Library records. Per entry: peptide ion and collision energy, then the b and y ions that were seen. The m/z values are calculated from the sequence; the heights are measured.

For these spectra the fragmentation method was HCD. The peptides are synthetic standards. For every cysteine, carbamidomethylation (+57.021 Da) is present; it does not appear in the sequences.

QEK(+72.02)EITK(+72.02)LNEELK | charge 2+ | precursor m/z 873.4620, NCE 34
147.11[0.59] <y1>
258.11[0.09] <b2>
260.20[0.60] <y2>
389.24[0.18] <y3>
458.22[0.13] <b3>
632.33[1.00] <y5>
801.40[0.13] <b6>

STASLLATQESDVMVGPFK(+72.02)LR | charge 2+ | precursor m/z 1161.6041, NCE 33
175.12[0.39] <y1>
189.09[0.08] <b2>
288.20[0.20] <y2>
347.16[0.11] <b4>
573.32[0.07] <b6>
732.44[0.17] <y5>
789.46[1.00] <y6>
888.53[0.26] <y7>
1019.57[0.33] <y8>
1118.64[0.29] <y9>
1233.67[0.18] <y10>
1320.70[0.39] <y11>
1449.74[0.34] <y12>
1577.80[0.23] <y13>
1678.85[0.38] <y14>
1749.88[0.32] <y15>
1862.97[0.19] <y16>

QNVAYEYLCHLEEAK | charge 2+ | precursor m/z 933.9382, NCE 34
147.11[0.21] <y1>
218.15[0.28] <y2>
243.11[1.00] <b2>
342.18[0.61] <b3>
347.19[0.10] <y3>
413.21[0.20] <b4>
476.24[0.26] <y4>
581.78[0.03] <y9++>
589.32[0.29] <y5>
646.30[0.05] <y10++>
726.38[0.43] <y6>
727.83[0.06] <y11++>
760.85[0.02] <b12++>
763.35[0.05] <y12++>
868.38[0.07] <b7>
869.91[0.02] <y14++>
886.41[0.59] <y7>
981.47[0.03] <b8>
999.49[0.45] <y8>
1162.56[0.57] <y9>
1278.56[0.11] <b10>
1291.60[0.56] <y10>
1454.66[0.61] <y11>
1525.70[0.52] <y12>
1624.77[0.11] <y13>

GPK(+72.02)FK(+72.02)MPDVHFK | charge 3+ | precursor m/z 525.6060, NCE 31
147.11[0.41] <y1>
155.08[0.12] <b2>
265.66[0.01] <y4++>
294.18[0.14] <y2>
351.69[0.05] <b5++>
355.20[0.74] <b3>
371.70[0.40] <y6++>
431.24[0.19] <y3>
437.22[0.12] <y7++>
502.27[0.27] <b4>
530.31[0.41] <y4>
610.81[0.06] <y9++>
641.32[0.04] <b10++>
645.34[0.28] <y5>
702.38[0.49] <b5>
710.87[0.05] <y10++>
742.39[1.00] <y6>
833.42[0.08] <b6>
873.43[0.14] <y7>
1045.50[0.01] <b8>
1073.54[0.02] <y8>

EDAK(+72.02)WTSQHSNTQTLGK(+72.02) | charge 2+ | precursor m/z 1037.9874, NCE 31
110.07[0.01] <H immonium>
219.13[0.40] <y1>
245.08[0.01] <b2>
276.16[1.00] <y2>
389.24[0.28] <y3>
490.29[0.13] <y4>
516.23[0.18] <b4>
618.35[0.03] <y5>
702.31[0.05] <b5>
729.32[0.02] <b12++>
793.35[0.04] <b13++>
803.36[0.03] <b6>
843.87[0.02] <b14++>
890.39[0.01] <b7>
928.92[0.02] <b16++>
1018.45[0.04] <b8>
1057.53[0.02] <y9>
1155.51[0.05] <b9>
1242.54[0.02] <b10>
1272.62[0.05] <y11>
1356.58[0.03] <b11>
1373.67[0.05] <y12>
1457.63[0.04] <b12>
1559.74[0.01] <y13>
1585.69[0.07] <b13>
1686.74[0.02] <b14>
1799.82[0.06] <b15>

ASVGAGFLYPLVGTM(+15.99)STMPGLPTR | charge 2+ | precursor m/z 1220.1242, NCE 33
175.12[0.14] <y1>
315.17[0.09] <b4>
373.22[0.33] <y3>
543.32[0.04] <y5>
590.29[0.08] <b7>
640.38[0.68] <y6>
703.38[0.06] <b8>
771.42[0.13] <y7>
787.41[0.10] <y15++>
872.47[0.09] <y8>
959.50[0.14] <y9>
1106.53[0.10] <y10>
1264.60[0.50] <y12>
1363.67[0.12] <y13>
1573.81[1.00] <y15>
1736.87[0.27] <y16>
1849.96[0.09] <y17>

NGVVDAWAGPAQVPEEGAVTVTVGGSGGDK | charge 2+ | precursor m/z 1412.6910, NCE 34
147.11[0.04] <y1>
376.18[0.10] <y4>
463.21[0.11] <y5>
520.24[0.14] <y6>
577.26[0.86] <y7>
676.33[0.32] <y8>
777.37[0.83] <y9>
876.44[0.22] <y10>
977.49[0.48] <y11>
1076.56[0.13] <y12>
1147.60[0.09] <y13>
1204.62[0.26] <y14>
1333.66[0.11] <y15>
1559.75[1.00] <y17>
1658.82[0.12] <y18>
1954.97[0.05] <y21>

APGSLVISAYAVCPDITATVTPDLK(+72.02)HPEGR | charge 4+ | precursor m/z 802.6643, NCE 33
169.10[0.03] <b2>
175.12[0.21] <y1>
226.12[0.05] <b3>
232.14[0.11] <y2>
398.21[0.04] <y6++>
426.23[0.05] <b5>
454.75[0.05] <y7++>
458.24[0.66] <y4>
498.26[0.08] <y13+++>
525.30[0.10] <b6>
560.79[0.43] <y9++>
595.29[0.35] <y5>
611.31[0.26] <y10++>
638.39[0.14] <b7>
640.33[0.04] <y17+++>
711.37[0.14] <y12++>
725.42[0.05] <b8>
746.89[0.14] <y13++>
795.41[0.12] <y6>
796.46[0.25] <b9>
797.42[0.16] <y14++>
853.96[0.05] <y15++>
908.49[0.20] <y7>
959.52[0.31] <b10>
960.00[0.26] <y17++>
1023.52[0.06] <y8>
1030.56[0.34] <b11>
1120.57[1.00] <y9>
1129.63[0.17] <b12>
1221.62[0.56] <y10>
1320.69[0.18] <y11>
1421.74[0.22] <y12>
1492.78[0.13] <y13>
1593.82[0.11] <y14>

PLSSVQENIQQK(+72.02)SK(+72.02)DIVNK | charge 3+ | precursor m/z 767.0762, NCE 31
147.11[1.00] <y1>
211.14[0.30] <b2>
261.16[0.66] <y2>
298.18[0.25] <b3>
360.22[0.28] <y3>
385.21[0.13] <b4>
394.73[0.02] <y6++>
473.31[0.19] <y4>
484.28[0.27] <b5>
538.30[0.07] <y8++>
588.34[0.26] <y5>
612.34[0.35] <b6>
666.36[0.06] <y10++>
712.87[0.02] <b12++>
741.38[0.27] <b7>
788.45[0.13] <y6>
844.45[0.03] <y13++>
855.42[0.49] <b8>
875.48[0.74] <y7>
968.50[0.10] <b9>
970.50[0.03] <b16++>
1075.60[0.36] <y8>
1096.56[0.07] <b10>
1203.66[0.07] <y9>
1224.62[0.18] <b11>
1331.72[0.02] <y10>
1424.74[0.03] <b12>

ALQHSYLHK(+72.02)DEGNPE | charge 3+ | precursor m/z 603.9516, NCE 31
148.06[0.07] <y1>
185.13[0.24] <b2>
245.11[1.00] <y2>
313.19[0.04] <b3>
359.16[0.11] <y3>
407.22[0.02] <b7++>
416.18[0.01] <y4>
450.25[0.01] <b4>
475.75[0.01] <b8++>
537.28[0.04] <b5>
545.22[0.01] <y5>
575.80[0.10] <b9++>
633.32[0.19] <b10++>
697.84[0.14] <b11++>
700.34[0.02] <b6>
726.35[0.10] <b12++>
783.37[0.39] <b13++>
813.43[0.14] <b7>
860.36[0.01] <y7>
950.48[0.04] <b8>

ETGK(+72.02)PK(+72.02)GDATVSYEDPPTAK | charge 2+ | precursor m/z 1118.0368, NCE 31
147.11[0.03] <y1>
218.15[0.02] <y2>
231.10[0.02] <b2>
319.20[0.01] <y3>
416.25[0.02] <y4>
488.24[0.09] <b4>
513.30[1.00] <y5>
628.33[0.06] <y6>
658.32[0.02] <b12++>
757.37[0.02] <y7>
785.40[0.02] <b6>
825.90[0.01] <y15++>
874.42[0.36] <y16++>
920.44[0.02] <y8>
974.48[0.02] <y17++>
1007.47[0.08] <y9>
1009.47[0.02] <b18++>
1053.52[0.01] <y19++>
1106.54[0.06] <y10>
1129.54[0.01] <b10>
1207.58[0.05] <y11>
1228.61[0.01] <b11>
1278.62[0.02] <y12>
1450.67[0.09] <y14>
1650.79[0.01] <y15>
1747.84[0.15] <y16>

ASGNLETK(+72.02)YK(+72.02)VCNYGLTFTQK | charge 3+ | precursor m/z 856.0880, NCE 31
147.11[0.22] <y1>
159.08[0.17] <b2>
216.10[0.03] <b3>
262.15[0.01] <y4++>
275.17[0.17] <y2>
330.14[0.12] <b4>
369.21[0.03] <y6++>
376.22[0.48] <y3>
437.22[0.02] <b8++>
443.22[0.24] <b5>
523.29[0.28] <y4>
536.28[0.03] <y9++>
572.27[0.16] <b6>
618.81[0.05] <b10++>
624.34[0.51] <y5>
673.32[0.07] <b7>
737.42[0.14] <y6>
794.44[1.00] <y7>
873.43[0.17] <b8>
957.50[0.38] <y8>
971.96[0.01] <b16++>
998.00[0.01] <y15++>
1036.49[0.24] <b9>
1071.55[0.38] <y9>
1176.08[0.01] <y18++>
1231.58[0.01] <y10>
1236.61[0.11] <b10>
1248.11[0.01] <y20++>
1330.65[0.01] <y11>
1335.68[0.02] <b11>

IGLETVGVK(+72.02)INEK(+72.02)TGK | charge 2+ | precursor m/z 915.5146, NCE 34
147.11[0.15] <y1>
171.11[0.30] <b2>
204.13[0.09] <y2>
284.20[0.18] <b3>
305.18[0.21] <y3>
413.24[0.15] <b4>
505.30[0.26] <y4>
514.29[0.06] <b5>
613.36[0.03] <b6>
634.34[0.14] <y5>
658.87[0.03] <y11++>
748.38[0.47] <y6>
769.45[0.03] <b8>
861.47[0.36] <y7>
969.56[0.03] <b9>
1061.58[0.62] <y8>
1160.65[0.16] <y9>
1217.67[1.00] <y10>
1316.74[0.25] <y11>
1417.79[0.21] <y12>
1546.83[0.04] <y13>

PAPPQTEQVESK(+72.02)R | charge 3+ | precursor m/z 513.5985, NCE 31
169.10[0.18] <b2>
175.12[1.00] <y1>
266.15[0.07] <b3>
296.16[0.05] <y4++>
345.69[0.01] <y5++>
363.20[0.09] <b4>
375.24[0.02] <y2>
409.72[0.04] <y6++>
462.27[0.41] <y3>
491.26[0.28] <b5>
591.31[0.64] <y4>
592.31[0.17] <b6>
690.38[0.41] <y5>
721.35[0.10] <b7>
818.44[0.29] <y6>
849.41[0.10] <b8>
947.48[0.01] <y7>
948.48[0.02] <b9>
1048.53[0.04] <y8>